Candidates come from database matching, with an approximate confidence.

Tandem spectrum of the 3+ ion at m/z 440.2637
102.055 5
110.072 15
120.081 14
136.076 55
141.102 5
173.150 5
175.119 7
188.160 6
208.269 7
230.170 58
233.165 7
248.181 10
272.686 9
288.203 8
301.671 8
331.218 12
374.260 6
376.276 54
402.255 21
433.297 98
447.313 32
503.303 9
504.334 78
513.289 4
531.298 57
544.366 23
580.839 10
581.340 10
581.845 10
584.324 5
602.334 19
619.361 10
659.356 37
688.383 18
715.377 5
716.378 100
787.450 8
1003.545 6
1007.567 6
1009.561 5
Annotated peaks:
* 102.055 = Imm-E
* 230.170 = intact tag
* 331.218 = b_1
* 374.260 = a_2
* 376.276 = y_1
* 402.255 = b_2
* 433.297 = y_2
* 503.303 = a_3
* 504.334 = y_3
* 513.289 = b_3-H2O
* 531.298 = b_3
* 584.324 = b_4-H2O
* 602.334 = b_4
* 659.356 = b_5
* 688.383 = a_6
* 716.378 = b_6
Peptide matches:
* (tmt)-TAEAGGVAGK(tmt)	99%
Modifications: a TMT 6/10/11-plex tag on the N-terminus and a TMT 6/10/11-plex tag on K10 | Molecular formula: C51[13C]8H101N13[15N]2O18 | Mass error: +2.6 ppm | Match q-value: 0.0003 | Protein match: Poly [ADP-ribose] polymerase 1 (Parp1, P11103) | Protein's organism: Mus musculus | Residues the ladder does not order: none

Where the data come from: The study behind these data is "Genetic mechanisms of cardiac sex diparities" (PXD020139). The biological material was derived from Mus musculus. Sample conditions: material: heart; mixed conditions: sexes and strains or genotypes in one TMT set; fraction: 3. Digested with trypsin. MS/MS on Q Exactive HF, fragmentation by HCD.